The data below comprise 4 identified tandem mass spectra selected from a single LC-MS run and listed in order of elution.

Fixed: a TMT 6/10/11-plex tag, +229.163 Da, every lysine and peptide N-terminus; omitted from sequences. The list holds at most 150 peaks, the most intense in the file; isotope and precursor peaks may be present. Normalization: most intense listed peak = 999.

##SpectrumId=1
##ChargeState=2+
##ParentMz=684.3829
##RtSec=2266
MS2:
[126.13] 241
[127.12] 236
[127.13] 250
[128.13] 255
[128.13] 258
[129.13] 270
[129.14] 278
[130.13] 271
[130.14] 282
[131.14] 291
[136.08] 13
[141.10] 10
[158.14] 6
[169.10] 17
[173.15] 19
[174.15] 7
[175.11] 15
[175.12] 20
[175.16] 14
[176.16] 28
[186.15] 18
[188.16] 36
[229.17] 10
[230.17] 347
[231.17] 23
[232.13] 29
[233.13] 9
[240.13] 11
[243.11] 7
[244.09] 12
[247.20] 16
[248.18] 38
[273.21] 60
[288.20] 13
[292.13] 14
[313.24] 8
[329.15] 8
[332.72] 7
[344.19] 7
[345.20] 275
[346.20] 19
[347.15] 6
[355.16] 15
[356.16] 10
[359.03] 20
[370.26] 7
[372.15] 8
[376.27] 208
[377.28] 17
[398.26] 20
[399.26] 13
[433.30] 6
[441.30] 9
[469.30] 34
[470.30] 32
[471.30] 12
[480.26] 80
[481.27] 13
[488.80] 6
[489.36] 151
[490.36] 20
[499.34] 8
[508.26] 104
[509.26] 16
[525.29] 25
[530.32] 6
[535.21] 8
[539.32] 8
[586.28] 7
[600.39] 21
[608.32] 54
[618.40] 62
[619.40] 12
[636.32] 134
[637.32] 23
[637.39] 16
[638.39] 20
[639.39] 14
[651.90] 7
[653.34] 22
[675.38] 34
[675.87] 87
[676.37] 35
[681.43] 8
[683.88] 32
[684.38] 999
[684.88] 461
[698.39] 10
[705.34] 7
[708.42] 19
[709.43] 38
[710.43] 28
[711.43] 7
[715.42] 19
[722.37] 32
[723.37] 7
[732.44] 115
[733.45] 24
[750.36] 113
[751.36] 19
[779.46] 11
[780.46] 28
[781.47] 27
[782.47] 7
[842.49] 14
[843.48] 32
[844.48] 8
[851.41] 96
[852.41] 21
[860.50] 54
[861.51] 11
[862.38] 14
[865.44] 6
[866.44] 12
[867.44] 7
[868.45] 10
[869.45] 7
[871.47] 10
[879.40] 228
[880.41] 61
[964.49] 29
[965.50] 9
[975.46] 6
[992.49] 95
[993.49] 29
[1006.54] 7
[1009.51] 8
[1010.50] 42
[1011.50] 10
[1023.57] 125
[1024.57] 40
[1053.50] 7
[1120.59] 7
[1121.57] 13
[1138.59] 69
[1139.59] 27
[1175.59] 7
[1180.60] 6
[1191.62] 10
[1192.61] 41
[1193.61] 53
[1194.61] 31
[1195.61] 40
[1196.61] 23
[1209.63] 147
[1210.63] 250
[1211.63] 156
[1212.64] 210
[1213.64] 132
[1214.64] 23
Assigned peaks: [(376.27, "y1 +K"), (489.36, "y2 +L"), (618.40, "y3 +E"), (732.44, "y4 +N"), (860.50, "y5 +Q"), (1023.57, "y6 +Y"), (345.20, "b1 +D"), (508.26, "b2 +Y"), (636.32, "b3 +Q"), (750.36, "b4 +N"), (879.40, "b5 +E"), (992.49, "b6 +L"), (600.39, "y3-H2O"), (715.42, "y4-NH3"), (842.49, "y5-H2O"), (843.48, "y5-NH3"), (1006.54, "y6-NH3"), (862.38, "b5-NH3"), (975.46, "b6-NH3"), (480.26, "a2"), (608.32, "a3"), (722.37, "a4"), (851.41, "a5"), (964.49, "a6"), (675.38, "precursor-H2O++"), (675.87, "precursor-NH3++"), (684.38, "precursor++"), (243.11, "int(QN)"), (244.09, "int(NE)"), (292.13, "int(YQ)"), (372.15, "int(QNE)"), (535.21, "int(YQNE)"), (136.08, "imm Y"), (230.17, "tag ion"), (126.13, "reporter"), (127.12, "reporter"), (127.13, "reporter"), (128.13, "reporter"), (128.13, "reporter"), (129.13, "reporter"), (129.14, "reporter"), (130.13, "reporter"), (130.14, "reporter"), (131.14, "reporter"), (231.17, "tag ion M+1"), (346.20, "b1 M+1"), (377.28, "y1 M+1"), (481.27, "a2 M+1"), (490.36, "y2 M+1"), (509.26, "b2 M+1"), (619.40, "y3 M+1"), (637.32, "b3 M+1"), (676.37, "precursor-NH3++ M+1"), (684.88, "precursor++ M+1"), (723.37, "a4 M+1"), (733.45, "y4 M+1"), (751.36, "b4 M+1"), (844.48, "y5-NH3 M+1"), (852.41, "a5 M+1"), (861.51, "y5 M+1"), (880.41, "b5 M+1"), (965.50, "a6 M+1"), (993.49, "b6 M+1"), (1024.57, "y6 M+1")]
Sequence: DYQNELK - 0.99
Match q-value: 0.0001 | Species: Drosophila melanogaster | Observed mass: 1366.751 Da | Order not fixed by the main ion series: none

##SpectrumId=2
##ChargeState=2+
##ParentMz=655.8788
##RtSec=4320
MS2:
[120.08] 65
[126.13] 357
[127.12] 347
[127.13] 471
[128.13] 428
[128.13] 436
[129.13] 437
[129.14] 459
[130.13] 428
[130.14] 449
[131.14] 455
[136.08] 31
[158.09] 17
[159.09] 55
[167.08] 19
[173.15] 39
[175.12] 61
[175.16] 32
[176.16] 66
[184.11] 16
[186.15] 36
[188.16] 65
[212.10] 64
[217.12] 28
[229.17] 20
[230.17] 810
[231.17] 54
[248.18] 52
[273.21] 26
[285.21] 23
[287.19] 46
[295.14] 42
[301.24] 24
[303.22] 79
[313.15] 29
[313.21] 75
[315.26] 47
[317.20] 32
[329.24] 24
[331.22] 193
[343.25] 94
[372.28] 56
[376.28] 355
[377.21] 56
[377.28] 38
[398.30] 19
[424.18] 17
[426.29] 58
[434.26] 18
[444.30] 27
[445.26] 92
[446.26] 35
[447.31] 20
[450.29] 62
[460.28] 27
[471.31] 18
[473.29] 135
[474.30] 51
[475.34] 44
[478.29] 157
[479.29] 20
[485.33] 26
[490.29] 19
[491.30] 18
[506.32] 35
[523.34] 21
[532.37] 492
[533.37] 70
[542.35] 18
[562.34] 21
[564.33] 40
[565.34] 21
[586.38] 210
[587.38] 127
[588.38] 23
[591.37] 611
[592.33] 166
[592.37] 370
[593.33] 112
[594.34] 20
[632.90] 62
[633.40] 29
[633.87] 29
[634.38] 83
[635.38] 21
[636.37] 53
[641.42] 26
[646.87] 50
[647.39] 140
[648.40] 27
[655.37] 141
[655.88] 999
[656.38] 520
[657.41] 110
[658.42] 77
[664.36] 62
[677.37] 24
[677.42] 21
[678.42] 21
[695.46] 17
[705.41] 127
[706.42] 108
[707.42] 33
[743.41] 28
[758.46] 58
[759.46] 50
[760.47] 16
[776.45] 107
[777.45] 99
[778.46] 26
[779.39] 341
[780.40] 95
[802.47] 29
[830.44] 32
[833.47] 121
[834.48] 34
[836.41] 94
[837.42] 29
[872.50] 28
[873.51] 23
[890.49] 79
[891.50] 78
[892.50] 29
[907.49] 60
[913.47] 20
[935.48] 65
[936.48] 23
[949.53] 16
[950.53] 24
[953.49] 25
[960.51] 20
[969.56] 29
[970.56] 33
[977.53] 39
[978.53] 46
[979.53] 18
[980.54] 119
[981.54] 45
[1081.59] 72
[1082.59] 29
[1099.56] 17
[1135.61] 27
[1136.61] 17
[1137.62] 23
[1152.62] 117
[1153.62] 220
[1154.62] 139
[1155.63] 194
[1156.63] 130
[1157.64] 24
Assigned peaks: [(376.28, "y1 +K"), (475.34, "y2 +V"), (532.37, "y3 +G"), (647.39, "y4 +D"), (833.47, "y5 +W"), (980.54, "y6 +F"), (331.22, "b1 +T"), (478.29, "b2 +F"), (664.36, "b3 +W"), (779.39, "b4 +D"), (836.41, "b5 +G"), (935.48, "b6 +V"), (460.28, "b2-H2O"), (303.22, "a1"), (450.29, "a2"), (636.37, "a3"), (907.49, "a6"), (646.87, "precursor-H2O++"), (655.88, "precursor++"), (120.08, "imm F"), (159.09, "imm W"), (230.17, "tag ion"), (126.13, "reporter"), (127.12, "reporter"), (127.13, "reporter"), (128.13, "reporter"), (128.13, "reporter"), (129.13, "reporter"), (129.14, "reporter"), (130.13, "reporter"), (130.14, "reporter"), (131.14, "reporter"), (231.17, "tag ion M+1"), (377.28, "y1 M+1"), (479.29, "b2 M+1"), (533.37, "y3 M+1"), (648.40, "y4 M+1"), (656.38, "precursor++ M+1"), (780.40, "b4 M+1"), (834.48, "y5 M+1"), (837.42, "b5 M+1"), (936.48, "b6 M+1"), (981.54, "y6 M+1")]
Sequence: TFWDGVK - 0.99
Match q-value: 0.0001 | Species: Drosophila melanogaster | Observed mass: 1309.743 Da | Order not fixed by the main ion series: none

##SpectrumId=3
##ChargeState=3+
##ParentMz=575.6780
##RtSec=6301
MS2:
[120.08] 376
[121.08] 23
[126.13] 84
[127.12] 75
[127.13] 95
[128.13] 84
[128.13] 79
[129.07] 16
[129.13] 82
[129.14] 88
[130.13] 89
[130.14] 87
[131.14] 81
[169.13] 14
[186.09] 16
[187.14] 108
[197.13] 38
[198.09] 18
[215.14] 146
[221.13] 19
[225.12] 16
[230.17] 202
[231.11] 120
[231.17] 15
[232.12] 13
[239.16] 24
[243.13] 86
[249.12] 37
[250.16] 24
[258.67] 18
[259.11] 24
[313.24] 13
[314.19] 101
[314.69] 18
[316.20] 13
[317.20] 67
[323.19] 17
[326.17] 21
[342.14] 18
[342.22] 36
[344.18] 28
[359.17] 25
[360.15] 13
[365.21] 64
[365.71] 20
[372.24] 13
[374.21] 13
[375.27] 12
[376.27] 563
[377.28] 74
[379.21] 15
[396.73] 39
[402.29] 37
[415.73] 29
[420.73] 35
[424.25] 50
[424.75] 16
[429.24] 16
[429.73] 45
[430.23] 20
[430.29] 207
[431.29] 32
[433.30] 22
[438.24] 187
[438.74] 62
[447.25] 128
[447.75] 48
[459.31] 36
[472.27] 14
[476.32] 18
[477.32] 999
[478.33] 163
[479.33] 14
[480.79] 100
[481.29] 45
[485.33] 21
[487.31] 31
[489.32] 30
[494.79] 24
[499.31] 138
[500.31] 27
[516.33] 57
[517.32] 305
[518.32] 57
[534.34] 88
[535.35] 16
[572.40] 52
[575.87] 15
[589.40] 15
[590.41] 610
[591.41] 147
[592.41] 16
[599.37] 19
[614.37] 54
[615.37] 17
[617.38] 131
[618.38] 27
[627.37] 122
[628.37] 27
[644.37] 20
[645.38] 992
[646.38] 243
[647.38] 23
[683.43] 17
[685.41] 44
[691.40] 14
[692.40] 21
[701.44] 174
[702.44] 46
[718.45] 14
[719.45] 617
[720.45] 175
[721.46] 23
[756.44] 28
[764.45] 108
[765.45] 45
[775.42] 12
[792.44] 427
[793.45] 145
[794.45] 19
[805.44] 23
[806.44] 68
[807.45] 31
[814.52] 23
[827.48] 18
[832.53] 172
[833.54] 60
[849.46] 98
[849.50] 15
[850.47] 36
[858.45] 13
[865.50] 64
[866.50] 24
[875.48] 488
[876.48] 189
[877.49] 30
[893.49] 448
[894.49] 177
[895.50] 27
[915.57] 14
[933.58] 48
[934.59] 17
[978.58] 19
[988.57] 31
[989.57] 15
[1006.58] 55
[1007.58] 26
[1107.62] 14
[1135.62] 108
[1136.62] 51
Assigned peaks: [(376.27, "y1 +K"), (477.32, "y2 +T"), (239.16, "y2++"), (590.41, "y3 +L"), (719.45, "y4 +E"), (832.53, "y5 +I"), (933.58, "y6 +T"), (317.20, "b1 +S"), (430.29, "b2 +L"), (517.32, "b3 +S"), (645.38, "b4 +Q"), (792.44, "b5 +F"), (893.49, "b6 +T"), (1006.58, "b7 +I"), (1135.62, "b8 +E"), (459.31, "y2-H2O"), (572.40, "y3-H2O"), (701.44, "y4-H2O"), (814.52, "y5-H2O"), (915.57, "y6-H2O"), (499.31, "b3-H2O"), (627.37, "b4-H2O"), (775.42, "b5-NH3"), (875.48, "b6-H2O"), (988.57, "b7-H2O"), (402.29, "a2"), (489.32, "a3"), (617.38, "a4"), (764.45, "a5"), (865.50, "a6"), (978.58, "a7"), (1107.62, "a8"), (187.14, "int(TI-CO)"), (197.13, "int(TI-H2O)"), (215.14, "int(TI)"), (221.13, "int(FT-CO)"), (225.12, "int(IE-H2O)"), (231.11, "int(FT-H2O)"), (243.13, "int(IE)"), (249.12, "int(FT)"), (326.17, "int(TIE-H2O)"), (344.18, "int(TIE)"), (120.08, "imm F"), (230.17, "tag ion"), (126.13, "reporter"), (127.12, "reporter"), (127.13, "reporter"), (128.13, "reporter"), (128.13, "reporter"), (129.13, "reporter"), (129.14, "reporter"), (130.13, "reporter"), (130.14, "reporter"), (131.14, "reporter"), (121.08, "imm F M+1"), (231.17, "tag ion M+1"), (232.12, "int(FT-H2O) M+1"), (377.28, "y1 M+1"), (431.29, "b2 M+1"), (478.33, "y2 M+1"), (479.33, "y2 M+2"), (500.31, "b3-H2O M+1"), (518.32, "b3 M+1"), (591.41, "y3 M+1"), (592.41, "y3 M+2"), (618.38, "a4 M+1"), (628.37, "b4-H2O M+1"), (646.38, "b4 M+1"), (647.38, "b4 M+2"), (702.44, "y4-H2O M+1"), (720.45, "y4 M+1"), (721.46, "y4 M+2"), (765.45, "a5 M+1"), (793.45, "b5 M+1"), (794.45, "b5 M+2"), (833.54, "y5 M+1"), (866.50, "a6 M+1"), (876.48, "b6-H2O M+1"), (877.49, "b6-H2O M+2"), (894.49, "b6 M+1"), (895.50, "b6 M+2"), (934.59, "y6 M+1"), (989.57, "b7-H2O M+1"), (1007.58, "b7 M+1"), (1136.62, "b8 M+1")]
Sequence: SLSQFTIELTK - 0.99
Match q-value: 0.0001 | Species: Drosophila melanogaster | Observed mass: 1724.012 Da | Order not fixed by the main ion series: none

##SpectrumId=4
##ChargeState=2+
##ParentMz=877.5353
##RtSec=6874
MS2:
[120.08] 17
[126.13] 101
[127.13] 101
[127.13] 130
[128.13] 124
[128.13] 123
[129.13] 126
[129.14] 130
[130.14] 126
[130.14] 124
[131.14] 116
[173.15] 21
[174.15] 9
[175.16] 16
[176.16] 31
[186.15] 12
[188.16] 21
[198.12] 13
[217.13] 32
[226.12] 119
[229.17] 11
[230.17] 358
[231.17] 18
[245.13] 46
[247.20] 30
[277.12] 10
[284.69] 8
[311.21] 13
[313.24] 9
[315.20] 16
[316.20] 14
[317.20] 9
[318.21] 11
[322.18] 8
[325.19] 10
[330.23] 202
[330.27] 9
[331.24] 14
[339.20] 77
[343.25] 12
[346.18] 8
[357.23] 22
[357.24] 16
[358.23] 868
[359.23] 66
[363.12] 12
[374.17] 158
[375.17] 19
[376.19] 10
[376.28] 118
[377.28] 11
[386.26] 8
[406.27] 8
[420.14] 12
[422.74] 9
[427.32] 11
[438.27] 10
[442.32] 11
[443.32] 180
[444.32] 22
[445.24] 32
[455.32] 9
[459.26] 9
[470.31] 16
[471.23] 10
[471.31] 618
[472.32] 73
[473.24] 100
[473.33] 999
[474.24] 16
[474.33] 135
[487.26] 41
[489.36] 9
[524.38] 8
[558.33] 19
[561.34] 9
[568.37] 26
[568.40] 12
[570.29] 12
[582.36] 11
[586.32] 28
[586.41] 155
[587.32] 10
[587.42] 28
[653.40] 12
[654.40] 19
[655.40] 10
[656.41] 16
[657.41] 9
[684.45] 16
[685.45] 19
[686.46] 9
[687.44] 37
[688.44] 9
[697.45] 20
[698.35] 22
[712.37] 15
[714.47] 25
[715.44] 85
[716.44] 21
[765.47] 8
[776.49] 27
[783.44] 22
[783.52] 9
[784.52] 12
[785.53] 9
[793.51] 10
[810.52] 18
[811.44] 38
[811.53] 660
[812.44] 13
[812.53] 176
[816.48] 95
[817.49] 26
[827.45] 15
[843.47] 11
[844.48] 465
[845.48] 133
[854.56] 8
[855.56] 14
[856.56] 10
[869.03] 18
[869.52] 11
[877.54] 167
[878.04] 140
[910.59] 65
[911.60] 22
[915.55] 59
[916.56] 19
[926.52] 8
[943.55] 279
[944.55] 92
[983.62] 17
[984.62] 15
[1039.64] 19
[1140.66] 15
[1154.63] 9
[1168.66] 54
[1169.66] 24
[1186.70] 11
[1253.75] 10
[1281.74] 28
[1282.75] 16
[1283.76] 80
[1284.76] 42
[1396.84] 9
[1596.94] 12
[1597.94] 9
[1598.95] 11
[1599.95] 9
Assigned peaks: [(376.28, "y1 +K"), (473.33, "y2 +P"), (586.41, "y3 +L"), (714.47, "y4 +Q"), (811.53, "y5 +P"), (406.27, "y5++"), (910.59, "y6 +V"), (1039.64, "y7 +E"), (1186.70, "y8 +F"), (1283.76, "y9 +P"), (1396.84, "y10 +L"), (358.23, "b1 +Q"), (471.31, "b2 +L"), (568.37, "b3 +P"), (715.44, "b4 +F"), (844.48, "b5 +E"), (943.55, "b6 +V"), (1168.66, "b8 +PQ"), (1281.74, "b9 +L"), (455.32, "y2-H2O"), (568.40, "y3-H2O"), (697.45, "y4-NH3"), (827.45, "b5-NH3"), (926.52, "b6-NH3"), (330.23, "a1"), (443.32, "a2"), (687.44, "a4"), (816.48, "a5"), (915.55, "a6"), (1140.66, "a8"), (1253.75, "a9"), (869.03, "precursor-NH3++"), (877.54, "precursor++"), (198.12, "int(PQ-CO)"), (217.13, "int(PF-CO)"), (226.12, "int(PQ)"), (245.13, "int(PF)"), (277.12, "int(FE)"), (325.19, "int(VPQ)"), (339.20, "int(PQL)"), (374.17, "int(PFE)"), (376.19, "int(FEV)"), (438.27, "int(VPQL)"), (473.24, "int(PFEV)"), (487.26, "int(LPFE)"), (570.29, "int(PFEVP)"), (698.35, "int(PFEVPQ)"), (120.08, "imm F"), (230.17, "tag ion"), (126.13, "reporter"), (127.13, "reporter"), (127.13, "reporter"), (128.13, "reporter"), (128.13, "reporter"), (129.13, "reporter"), (129.14, "reporter"), (130.14, "reporter"), (130.14, "reporter"), (131.14, "reporter"), (231.17, "tag ion M+1"), (331.24, "a1 M+1"), (359.23, "b1 M+1"), (375.17, "int(PFE) M+1"), (377.28, "y1 M+1"), (444.32, "a2 M+1"), (472.32, "b2 M+1"), (474.24, "int(PFEV) M+1"), (474.33, "y2 M+1"), (587.42, "y3 M+1"), (688.44, "a4 M+1"), (716.44, "b4 M+1"), (812.53, "y5 M+1"), (817.49, "a5 M+1"), (845.48, "b5 M+1"), (869.52, "precursor-NH3++ M+1"), (878.04, "precursor++ M+1"), (911.60, "y6 M+1"), (916.56, "a6 M+1"), (944.55, "b6 M+1"), (1169.66, "b8 M+1"), (1282.75, "b9 M+1"), (1284.76, "y9 M+1")]
Sequence: QLPFEVPQLPK - 0.99
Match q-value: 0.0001 | Species: Drosophila melanogaster | Observed mass: 1753.056 Da | Order not fixed by the main ion series: none

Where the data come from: The sample material stems from Drosophila melanogaster. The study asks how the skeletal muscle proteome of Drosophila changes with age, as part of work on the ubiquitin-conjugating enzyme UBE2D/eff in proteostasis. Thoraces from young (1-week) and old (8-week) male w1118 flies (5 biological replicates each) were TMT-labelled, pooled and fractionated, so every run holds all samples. Proteins were cut into peptides with trypsin. Which instrument and fragmentation? Orbitrap Fusion and HCD.